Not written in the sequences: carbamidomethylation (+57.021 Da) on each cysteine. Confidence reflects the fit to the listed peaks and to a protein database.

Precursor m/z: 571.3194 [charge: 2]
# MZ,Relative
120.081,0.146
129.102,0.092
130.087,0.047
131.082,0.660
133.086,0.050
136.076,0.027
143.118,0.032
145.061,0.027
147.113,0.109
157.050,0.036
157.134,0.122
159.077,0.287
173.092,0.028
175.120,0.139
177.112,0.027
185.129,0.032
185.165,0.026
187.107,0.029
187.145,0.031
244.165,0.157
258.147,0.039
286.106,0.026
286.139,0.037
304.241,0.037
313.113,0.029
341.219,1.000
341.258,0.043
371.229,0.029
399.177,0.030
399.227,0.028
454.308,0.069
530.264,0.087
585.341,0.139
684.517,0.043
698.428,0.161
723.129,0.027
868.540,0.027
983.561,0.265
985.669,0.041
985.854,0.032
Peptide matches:
1. SAN[Deamidated]GLLMLPPK [almost certain, 99%]
Mods: deamidation on N3
Chemical formula: C51H88N12O15S
Precursor mass error: +2.6 ppm
Explained intensity: 72%
Backbone bonds with an ion: 8 of 10
Protein: Gephyrin (GPHN, Q9NQX3)
Assignments: y1-H2O (129.102), y1-NH3 (130.087), a2 (131.082), y1 (147.113), b2 (159.077), y2 (244.165), int. N[Deamidated]GL (286.139), b4-H2O (313.113), y3 (341.219), int. N[Deamidated]GLL (399.227), y4 (454.308), y5 (585.341), y6 (698.428), y8 (868.540), y9 (983.561)

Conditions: Origin (species): Homo sapiens. The proteins underwent trypsin digestion. For these spectra the fragmentation method was HCD.